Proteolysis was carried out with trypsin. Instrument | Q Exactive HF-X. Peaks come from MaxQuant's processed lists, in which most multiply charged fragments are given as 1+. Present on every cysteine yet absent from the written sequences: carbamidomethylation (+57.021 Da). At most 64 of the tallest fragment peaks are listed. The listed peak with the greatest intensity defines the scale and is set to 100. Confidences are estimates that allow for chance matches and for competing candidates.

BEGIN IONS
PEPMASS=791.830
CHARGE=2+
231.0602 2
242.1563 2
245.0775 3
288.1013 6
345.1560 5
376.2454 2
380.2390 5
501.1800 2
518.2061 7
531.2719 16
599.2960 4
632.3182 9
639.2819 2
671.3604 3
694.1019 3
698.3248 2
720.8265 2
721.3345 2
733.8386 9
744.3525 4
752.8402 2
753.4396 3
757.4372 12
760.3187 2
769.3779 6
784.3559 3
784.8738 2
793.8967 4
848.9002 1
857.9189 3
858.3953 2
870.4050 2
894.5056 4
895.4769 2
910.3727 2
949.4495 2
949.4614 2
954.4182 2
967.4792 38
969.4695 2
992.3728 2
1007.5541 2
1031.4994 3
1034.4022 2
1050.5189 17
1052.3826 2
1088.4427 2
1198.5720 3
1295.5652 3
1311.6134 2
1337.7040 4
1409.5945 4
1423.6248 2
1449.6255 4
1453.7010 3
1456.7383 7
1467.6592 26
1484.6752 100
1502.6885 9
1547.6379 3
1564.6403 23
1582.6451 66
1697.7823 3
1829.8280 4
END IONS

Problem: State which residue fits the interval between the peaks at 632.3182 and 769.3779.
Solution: Observed difference: 137.0597. Matching residue: histidine (H). Residue mass: 137.0589.

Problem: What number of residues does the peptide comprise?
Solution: 12 amino acid residues.

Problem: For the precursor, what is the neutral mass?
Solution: In daltons, 1581.645, from (m/z − 1.00728) × 2.

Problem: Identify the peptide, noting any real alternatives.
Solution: (ac)-MNFT(ph)PTHTPVCR
Est. probability: 99%

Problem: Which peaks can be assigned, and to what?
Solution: b2 288.1013; b4-H3PO4 518.2061; y4 531.2719; y10-H3PO4 2+ 599.2960; y5 632.3182; y10-H2O 2+ 639.2819; y6 769.3779; y8-H2O 949.4614; b8-H3PO4 954.4182; y8 967.4792; y9-H3PO4 1050.5189; b8 1052.3826; y10 1295.5652; y11 1409.5945; parent 1582.6451

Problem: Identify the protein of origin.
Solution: Coiled-coil domain-containing protein 77 (CCDC77, Q9BR77), residues 1 to 12.

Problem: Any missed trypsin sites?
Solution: Count: 0.